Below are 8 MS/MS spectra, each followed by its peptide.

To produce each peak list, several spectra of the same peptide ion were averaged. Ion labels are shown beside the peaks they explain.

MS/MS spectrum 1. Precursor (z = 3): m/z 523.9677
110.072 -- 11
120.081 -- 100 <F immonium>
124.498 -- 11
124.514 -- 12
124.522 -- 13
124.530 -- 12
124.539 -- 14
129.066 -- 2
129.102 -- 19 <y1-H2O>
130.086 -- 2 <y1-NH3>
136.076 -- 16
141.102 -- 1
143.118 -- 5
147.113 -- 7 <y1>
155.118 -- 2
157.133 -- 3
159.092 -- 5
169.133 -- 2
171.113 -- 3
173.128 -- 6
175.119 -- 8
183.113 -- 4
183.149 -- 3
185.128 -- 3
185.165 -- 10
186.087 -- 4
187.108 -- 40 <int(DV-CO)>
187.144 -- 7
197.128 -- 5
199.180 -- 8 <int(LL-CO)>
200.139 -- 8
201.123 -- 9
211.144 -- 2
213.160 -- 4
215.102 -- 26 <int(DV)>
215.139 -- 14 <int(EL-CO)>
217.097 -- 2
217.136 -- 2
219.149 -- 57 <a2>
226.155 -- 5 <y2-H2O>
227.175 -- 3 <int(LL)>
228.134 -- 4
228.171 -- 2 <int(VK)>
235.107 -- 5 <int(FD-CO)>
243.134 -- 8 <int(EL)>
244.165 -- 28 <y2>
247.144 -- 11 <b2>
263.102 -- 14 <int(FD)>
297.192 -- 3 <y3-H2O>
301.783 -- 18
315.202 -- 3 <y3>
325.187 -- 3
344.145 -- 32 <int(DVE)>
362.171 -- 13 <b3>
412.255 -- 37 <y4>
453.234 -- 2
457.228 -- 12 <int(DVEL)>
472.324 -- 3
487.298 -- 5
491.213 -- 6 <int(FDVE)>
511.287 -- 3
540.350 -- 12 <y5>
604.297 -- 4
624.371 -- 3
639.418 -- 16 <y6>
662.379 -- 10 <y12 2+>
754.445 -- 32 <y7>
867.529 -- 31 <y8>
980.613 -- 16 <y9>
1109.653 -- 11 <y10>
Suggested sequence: VFDVELLDVKPAPK
Posterior probability: 99%
Other contenders: none
Elemental formula: C74H120N16O21
Intensity explained: 71%

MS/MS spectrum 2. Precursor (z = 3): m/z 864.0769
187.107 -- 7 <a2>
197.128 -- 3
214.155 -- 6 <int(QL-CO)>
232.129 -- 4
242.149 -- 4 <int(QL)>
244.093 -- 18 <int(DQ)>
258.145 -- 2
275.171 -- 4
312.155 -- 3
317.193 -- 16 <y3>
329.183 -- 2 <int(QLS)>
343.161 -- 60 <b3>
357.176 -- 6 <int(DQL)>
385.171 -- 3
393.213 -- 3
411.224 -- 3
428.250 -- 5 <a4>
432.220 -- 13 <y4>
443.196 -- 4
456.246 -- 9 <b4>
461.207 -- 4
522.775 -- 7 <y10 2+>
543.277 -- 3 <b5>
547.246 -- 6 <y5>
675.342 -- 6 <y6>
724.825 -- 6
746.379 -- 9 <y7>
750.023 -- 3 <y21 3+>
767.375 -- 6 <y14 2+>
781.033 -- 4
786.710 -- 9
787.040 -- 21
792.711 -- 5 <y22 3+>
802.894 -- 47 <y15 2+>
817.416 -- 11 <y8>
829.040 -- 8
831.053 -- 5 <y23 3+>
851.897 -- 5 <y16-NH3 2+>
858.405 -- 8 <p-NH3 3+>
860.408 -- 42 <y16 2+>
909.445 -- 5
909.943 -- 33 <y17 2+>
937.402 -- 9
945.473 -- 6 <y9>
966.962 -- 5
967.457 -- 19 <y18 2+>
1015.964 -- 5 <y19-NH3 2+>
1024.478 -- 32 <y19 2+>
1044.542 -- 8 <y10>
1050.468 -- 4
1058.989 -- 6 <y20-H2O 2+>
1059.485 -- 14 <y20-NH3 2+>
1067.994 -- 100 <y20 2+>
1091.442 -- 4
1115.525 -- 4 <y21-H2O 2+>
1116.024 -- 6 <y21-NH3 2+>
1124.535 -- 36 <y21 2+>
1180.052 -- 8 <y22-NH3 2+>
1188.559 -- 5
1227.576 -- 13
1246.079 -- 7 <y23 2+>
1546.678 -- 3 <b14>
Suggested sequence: VDQLSNDVN(deam)AMRSDVQAAKDDAAR
Posterior probability: 99%
Other contenders: none
Elemental formula: C103H172N34O42S
Intensity explained: 83%

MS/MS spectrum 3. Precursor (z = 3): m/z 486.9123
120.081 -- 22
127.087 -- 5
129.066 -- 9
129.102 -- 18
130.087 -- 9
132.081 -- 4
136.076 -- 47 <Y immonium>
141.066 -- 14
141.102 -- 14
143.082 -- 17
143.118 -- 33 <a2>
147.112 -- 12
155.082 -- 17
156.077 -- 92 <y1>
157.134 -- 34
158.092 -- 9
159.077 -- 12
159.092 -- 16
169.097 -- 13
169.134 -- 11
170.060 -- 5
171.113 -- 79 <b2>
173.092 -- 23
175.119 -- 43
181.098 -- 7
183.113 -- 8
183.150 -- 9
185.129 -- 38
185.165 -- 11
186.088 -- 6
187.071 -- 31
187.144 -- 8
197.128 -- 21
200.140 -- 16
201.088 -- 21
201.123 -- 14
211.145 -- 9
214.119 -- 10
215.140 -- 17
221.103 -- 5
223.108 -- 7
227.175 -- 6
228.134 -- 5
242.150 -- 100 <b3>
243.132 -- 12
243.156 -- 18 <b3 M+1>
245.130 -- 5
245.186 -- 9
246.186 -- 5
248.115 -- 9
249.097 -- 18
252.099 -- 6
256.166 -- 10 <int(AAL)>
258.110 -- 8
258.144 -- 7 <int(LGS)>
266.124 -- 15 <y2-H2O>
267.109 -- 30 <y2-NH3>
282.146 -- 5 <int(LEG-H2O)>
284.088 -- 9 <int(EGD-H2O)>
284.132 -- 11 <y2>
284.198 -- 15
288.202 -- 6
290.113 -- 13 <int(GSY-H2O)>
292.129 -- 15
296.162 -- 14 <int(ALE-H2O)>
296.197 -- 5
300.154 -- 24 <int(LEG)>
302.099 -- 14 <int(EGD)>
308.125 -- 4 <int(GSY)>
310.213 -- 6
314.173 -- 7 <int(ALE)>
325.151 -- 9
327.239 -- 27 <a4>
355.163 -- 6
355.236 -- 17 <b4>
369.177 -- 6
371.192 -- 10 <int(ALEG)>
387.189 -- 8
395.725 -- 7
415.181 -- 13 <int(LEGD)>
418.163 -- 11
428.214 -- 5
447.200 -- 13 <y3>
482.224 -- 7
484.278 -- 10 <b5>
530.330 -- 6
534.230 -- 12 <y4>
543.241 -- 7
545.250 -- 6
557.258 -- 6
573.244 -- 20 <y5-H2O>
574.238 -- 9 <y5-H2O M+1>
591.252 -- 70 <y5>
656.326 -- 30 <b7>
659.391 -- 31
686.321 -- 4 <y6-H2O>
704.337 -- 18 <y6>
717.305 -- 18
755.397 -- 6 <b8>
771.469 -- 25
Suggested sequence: VAALEGDVLGSYQH
Posterior probability: 99%
Other contenders: none
Elemental formula: C64H99N17O22
Intensity explained: 49%

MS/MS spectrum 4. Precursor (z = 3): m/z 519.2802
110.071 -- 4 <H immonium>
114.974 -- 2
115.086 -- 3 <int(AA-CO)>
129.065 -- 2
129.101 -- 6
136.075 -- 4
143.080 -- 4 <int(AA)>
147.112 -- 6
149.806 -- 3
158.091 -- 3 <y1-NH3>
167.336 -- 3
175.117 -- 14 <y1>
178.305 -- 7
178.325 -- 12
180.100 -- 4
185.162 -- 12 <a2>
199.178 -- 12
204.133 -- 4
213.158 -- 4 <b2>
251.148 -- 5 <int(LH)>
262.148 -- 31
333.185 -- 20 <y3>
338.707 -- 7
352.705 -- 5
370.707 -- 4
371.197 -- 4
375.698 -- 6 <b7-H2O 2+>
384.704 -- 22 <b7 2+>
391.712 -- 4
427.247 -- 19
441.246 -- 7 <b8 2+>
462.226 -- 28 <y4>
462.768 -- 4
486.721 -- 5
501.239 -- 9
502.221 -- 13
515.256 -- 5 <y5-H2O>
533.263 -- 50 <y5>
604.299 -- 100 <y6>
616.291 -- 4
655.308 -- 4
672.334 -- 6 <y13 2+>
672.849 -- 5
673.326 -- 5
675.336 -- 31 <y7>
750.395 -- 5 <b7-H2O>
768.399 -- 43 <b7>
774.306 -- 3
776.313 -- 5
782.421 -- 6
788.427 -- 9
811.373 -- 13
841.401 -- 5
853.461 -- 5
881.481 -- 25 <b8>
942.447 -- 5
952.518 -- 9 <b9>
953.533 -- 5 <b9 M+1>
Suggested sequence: VILHGTM(ox)LAAAESAR
Posterior probability: 99%
Other contenders: none
Elemental formula: C66H114N20O21S
Intensity explained: 64%

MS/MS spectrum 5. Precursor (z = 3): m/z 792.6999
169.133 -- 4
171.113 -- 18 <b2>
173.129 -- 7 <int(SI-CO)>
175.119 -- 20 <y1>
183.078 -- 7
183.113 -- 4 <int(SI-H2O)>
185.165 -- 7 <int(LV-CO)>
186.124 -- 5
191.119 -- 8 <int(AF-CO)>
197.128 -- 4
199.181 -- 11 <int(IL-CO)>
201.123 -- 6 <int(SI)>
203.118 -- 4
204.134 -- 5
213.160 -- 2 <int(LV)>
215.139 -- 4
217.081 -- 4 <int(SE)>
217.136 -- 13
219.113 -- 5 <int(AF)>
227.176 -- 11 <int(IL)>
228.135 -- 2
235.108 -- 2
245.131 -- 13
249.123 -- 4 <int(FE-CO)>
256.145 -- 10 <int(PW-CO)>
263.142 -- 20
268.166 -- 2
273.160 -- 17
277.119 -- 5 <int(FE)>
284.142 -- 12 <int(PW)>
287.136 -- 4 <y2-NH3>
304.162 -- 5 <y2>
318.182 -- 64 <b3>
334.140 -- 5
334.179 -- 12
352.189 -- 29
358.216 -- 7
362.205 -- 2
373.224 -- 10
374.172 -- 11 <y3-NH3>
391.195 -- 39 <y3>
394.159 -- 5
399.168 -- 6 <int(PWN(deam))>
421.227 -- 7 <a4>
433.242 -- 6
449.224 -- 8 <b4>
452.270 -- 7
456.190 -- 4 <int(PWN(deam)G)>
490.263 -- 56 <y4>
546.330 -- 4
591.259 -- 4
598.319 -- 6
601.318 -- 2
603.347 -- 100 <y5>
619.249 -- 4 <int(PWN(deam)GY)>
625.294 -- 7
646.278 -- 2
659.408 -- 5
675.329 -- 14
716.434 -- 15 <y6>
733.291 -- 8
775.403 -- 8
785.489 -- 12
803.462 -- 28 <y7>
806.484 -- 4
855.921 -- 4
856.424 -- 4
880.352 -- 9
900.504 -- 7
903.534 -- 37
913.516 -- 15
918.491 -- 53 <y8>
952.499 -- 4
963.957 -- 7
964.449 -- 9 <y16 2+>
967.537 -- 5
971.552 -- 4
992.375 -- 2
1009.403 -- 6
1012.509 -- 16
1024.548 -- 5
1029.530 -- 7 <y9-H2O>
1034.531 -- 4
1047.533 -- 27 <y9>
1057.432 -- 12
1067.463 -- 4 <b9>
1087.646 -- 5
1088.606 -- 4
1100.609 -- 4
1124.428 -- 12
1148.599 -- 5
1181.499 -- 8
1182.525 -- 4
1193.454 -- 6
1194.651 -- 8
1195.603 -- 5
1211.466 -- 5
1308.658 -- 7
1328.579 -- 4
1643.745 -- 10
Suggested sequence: VAFMPWN(deam)GYN(deam)FEDSILVSER
Posterior probability: 99%
Other contenders: none
Elemental formula: C109H154N24O34S
Intensity explained: 54%

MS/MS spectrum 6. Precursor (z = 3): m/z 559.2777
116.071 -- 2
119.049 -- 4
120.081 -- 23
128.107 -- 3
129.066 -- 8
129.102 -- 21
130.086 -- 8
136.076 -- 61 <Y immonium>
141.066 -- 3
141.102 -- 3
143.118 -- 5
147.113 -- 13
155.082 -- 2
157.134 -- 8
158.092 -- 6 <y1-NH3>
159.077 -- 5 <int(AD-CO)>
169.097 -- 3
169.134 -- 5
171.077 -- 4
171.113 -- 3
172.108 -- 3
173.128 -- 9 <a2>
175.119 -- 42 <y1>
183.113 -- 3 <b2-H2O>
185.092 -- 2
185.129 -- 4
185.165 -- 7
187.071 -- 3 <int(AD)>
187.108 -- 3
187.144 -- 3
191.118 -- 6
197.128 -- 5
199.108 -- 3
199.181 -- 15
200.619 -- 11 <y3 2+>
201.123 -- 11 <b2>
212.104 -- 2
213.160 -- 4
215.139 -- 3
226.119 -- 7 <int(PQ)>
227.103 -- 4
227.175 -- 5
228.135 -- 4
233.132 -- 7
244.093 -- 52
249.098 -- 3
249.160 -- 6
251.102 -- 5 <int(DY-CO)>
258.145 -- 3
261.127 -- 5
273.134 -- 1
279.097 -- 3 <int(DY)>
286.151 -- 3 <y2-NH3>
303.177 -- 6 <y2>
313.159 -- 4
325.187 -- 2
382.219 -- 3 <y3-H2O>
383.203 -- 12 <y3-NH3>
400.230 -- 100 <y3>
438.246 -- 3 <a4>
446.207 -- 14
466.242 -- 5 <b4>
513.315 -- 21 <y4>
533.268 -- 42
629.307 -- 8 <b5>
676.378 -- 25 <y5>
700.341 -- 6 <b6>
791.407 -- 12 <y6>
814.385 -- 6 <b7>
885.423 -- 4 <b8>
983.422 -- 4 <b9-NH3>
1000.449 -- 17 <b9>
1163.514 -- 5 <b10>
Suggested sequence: VTQHYANADYLPQR
Posterior probability: 99%
Other contenders: none
Elemental formula: C74H110N22O23
Intensity explained: 55%

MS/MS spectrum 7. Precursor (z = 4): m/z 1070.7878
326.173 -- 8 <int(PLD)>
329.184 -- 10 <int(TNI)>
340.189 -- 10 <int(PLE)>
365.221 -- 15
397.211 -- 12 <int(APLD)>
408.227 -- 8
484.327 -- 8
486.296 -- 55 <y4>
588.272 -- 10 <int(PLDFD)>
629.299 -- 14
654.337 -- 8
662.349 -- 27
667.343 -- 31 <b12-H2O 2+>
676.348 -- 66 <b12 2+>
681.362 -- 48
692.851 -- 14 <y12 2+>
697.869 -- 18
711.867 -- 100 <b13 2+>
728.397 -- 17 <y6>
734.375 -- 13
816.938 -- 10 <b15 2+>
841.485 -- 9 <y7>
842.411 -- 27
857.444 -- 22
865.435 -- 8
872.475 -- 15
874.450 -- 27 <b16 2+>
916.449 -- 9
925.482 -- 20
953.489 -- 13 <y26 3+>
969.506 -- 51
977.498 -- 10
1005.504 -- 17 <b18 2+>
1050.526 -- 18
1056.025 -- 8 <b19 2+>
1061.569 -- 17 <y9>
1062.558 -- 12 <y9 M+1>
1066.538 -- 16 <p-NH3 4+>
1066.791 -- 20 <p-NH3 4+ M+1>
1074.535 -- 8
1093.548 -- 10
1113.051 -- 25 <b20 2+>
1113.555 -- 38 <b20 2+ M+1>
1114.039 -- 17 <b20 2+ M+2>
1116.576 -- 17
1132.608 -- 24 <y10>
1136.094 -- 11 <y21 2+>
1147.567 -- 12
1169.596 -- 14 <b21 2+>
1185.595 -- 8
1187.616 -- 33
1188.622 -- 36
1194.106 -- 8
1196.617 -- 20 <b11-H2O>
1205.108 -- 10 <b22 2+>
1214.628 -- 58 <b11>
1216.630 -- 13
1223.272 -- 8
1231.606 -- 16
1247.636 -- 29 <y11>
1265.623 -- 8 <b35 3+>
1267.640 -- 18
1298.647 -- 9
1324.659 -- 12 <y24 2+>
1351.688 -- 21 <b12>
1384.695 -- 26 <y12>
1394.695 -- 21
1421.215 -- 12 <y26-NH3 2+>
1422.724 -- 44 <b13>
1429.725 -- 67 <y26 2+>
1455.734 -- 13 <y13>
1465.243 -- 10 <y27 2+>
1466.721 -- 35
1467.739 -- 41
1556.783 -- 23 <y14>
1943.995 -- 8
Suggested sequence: VMEGIRIENATHAPLDFDTNIATTITAHDAGYINQPLEK
Posterior probability: 99%
Other contenders: none
Elemental formula: C187H295N51O62S
Intensity explained: 60%

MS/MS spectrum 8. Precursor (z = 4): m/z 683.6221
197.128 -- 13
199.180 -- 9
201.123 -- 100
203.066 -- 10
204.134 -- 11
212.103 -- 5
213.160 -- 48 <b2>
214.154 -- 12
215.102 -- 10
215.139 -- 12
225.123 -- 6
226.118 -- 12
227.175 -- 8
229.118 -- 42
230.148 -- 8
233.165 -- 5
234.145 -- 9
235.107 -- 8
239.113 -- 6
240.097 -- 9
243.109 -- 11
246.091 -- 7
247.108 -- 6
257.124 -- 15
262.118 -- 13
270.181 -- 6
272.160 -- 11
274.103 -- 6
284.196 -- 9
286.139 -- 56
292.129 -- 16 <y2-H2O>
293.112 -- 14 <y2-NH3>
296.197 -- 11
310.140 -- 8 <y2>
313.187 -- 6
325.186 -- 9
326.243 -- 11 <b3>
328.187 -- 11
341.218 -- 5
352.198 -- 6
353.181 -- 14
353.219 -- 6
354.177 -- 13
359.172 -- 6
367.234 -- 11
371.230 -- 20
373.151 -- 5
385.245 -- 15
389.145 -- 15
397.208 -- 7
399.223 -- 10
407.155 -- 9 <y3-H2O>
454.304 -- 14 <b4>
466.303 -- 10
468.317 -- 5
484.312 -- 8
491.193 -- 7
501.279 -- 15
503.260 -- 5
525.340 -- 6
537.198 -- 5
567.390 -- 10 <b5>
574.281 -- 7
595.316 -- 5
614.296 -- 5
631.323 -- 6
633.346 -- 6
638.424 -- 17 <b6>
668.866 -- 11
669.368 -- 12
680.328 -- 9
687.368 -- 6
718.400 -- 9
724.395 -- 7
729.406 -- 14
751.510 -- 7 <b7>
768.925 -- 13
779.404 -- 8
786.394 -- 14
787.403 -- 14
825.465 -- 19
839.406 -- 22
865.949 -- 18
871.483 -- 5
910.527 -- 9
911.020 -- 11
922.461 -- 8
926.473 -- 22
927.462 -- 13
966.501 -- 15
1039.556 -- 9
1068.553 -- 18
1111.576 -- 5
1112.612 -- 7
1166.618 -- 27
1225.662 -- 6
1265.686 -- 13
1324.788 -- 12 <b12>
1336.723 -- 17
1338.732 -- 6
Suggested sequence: VLLQLALTQTKDPQQIQQIFN(deam)QY
Posterior probability: 85%
Other contenders: none
Elemental formula: C124H199N31O38
Intensity explained: 13%

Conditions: Source species: Escherichia coli. Ions fragmented via HCD.